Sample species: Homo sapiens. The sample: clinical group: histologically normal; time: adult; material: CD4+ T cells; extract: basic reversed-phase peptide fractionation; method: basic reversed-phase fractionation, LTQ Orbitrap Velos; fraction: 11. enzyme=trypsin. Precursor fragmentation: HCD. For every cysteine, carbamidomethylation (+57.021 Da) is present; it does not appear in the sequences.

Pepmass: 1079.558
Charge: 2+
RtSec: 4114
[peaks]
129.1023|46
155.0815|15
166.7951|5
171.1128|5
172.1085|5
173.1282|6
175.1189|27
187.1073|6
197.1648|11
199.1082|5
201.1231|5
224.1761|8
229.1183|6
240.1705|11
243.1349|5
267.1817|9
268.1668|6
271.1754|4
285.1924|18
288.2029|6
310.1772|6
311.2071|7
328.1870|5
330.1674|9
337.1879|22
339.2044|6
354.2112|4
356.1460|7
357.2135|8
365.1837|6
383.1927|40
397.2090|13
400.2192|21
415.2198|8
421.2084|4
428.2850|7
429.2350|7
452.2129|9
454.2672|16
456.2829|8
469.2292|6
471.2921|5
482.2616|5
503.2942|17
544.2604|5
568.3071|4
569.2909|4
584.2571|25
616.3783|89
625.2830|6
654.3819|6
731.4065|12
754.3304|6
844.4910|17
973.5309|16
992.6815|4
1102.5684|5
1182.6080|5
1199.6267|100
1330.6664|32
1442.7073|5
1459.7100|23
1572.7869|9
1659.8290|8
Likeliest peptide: [Carbamyl]-KLDVSIEMPEELDISQLR
Reliability: 99%
Competing matches: none in contention
PTMs: carbamylation on the N-terminus; Molecular formula: C92H156N24O33S; Bond coverage: 16 of 17; Neutral mass: 2157.101 Da; Residues the ladder does not order: S15-Q16
Marked peaks:
* 172.11 = b1
* 173.13 = int(SI-CO)
* 175.12 = y1
* 187.11 = int(VS)
* 201.12 = int(SI)
* 229.12 = int(LD)
* 243.13 = int(IE)
* 267.18 = b2-H2O
* 268.17 = b2-NH3
* 271.18 = y2-NH3
* 285.19 = b2
* 288.20 = y2
* 328.19 = int(LDV)
* 330.17 = int(SIE)
* 356.15 = int(PEE)
* 383.19 = b3-NH3
* 400.22 = b3
* 415.22 = int(LDVS)
* 429.24 = int(VSIE)
* 469.23 = int(PEEL)
* 482.26 = b4-NH3
* 503.29 = y4
* 568.31 = b5-H2O
* 569.29 = b5-NH3
* 584.26 = int(PEELD)
* 616.38 = y5
* 731.41 = y6
* 844.49 = y7
* 973.53 = y8
* 1102.57 = y9
* 1182.61 = y10-NH3
* 1199.63 = y10
* 1330.67 = y11
* 1459.71 = y12
* 1572.79 = y13
* 1659.83 = y14